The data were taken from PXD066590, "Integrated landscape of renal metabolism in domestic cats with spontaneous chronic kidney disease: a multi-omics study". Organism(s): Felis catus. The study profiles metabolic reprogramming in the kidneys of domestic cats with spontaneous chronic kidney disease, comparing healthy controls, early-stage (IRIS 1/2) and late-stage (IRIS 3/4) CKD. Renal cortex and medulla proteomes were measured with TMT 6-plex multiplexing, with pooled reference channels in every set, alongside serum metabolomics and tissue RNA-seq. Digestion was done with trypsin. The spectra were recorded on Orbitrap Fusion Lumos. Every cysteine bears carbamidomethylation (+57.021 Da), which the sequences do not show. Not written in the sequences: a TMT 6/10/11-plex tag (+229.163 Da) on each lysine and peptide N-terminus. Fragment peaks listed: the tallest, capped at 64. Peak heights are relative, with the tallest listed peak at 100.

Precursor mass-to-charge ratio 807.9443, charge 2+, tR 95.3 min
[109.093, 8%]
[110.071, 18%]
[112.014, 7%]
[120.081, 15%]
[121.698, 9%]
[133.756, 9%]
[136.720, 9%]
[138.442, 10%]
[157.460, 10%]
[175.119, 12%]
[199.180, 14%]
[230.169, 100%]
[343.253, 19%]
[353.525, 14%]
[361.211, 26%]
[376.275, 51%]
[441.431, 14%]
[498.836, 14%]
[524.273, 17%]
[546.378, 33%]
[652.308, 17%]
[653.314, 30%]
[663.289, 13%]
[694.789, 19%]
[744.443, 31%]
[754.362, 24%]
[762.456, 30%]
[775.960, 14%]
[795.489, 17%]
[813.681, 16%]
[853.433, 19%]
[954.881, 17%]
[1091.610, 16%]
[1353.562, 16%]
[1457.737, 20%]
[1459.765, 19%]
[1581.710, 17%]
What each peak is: {"tag ion": 230.169, "y1+": 376.275, "y3+": 546.378, "y5-H2O+": 744.443, "y5+": 762.456, "b3+": 653.314, "b1+": 361.211, "b4+": 754.362, "b5+": 853.433, "b2+": 524.273, "y8+": 1091.610}
Top hit: MYETVSEGLK (99%)
Mods: only the fixed ones
Precursor mass error: +0.0 ppm
Share of listed intensity explained: 51%
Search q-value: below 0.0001
Protein's organism: Felis catus
Stretches of unproven order: S6-E7, G8-L9